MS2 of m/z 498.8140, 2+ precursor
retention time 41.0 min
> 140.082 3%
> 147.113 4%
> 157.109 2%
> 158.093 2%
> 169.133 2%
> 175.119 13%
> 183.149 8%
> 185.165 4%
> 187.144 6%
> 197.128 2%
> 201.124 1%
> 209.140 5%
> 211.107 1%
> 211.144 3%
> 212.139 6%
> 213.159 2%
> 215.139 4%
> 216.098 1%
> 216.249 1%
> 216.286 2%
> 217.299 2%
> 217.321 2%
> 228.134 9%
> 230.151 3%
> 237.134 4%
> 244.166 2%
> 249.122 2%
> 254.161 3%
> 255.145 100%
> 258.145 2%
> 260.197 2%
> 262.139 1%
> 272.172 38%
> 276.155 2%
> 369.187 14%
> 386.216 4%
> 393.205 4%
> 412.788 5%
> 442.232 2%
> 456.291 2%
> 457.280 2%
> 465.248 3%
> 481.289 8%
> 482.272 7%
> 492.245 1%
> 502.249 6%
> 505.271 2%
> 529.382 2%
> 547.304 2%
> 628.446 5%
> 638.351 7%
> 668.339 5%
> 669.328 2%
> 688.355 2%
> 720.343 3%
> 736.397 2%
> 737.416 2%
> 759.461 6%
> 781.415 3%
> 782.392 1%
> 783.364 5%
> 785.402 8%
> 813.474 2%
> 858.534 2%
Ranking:
1. GDPVVILKR: 0.90
Chemical formula: C45H81N13O12
Theoretical neutral mass: 995.6128 Da
Error: +0.7 ppm
Intensity explained: 8%
Backbone bonds with an ion: 4 of 8
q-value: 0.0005
Peak annotations:
157.109 y1-H2O
158.093 y1-NH3
175.119 y1
412.788 y7++
529.382 y4
628.446 y5

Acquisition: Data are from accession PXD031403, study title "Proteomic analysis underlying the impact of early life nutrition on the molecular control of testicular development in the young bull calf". In terms of species, the sample is from Bos taurus. Sample details: material: testes parenchyma. Enzymatic digestion was performed using trypsin. Instrument used: Q Exactive. Fragmentation used: HCD.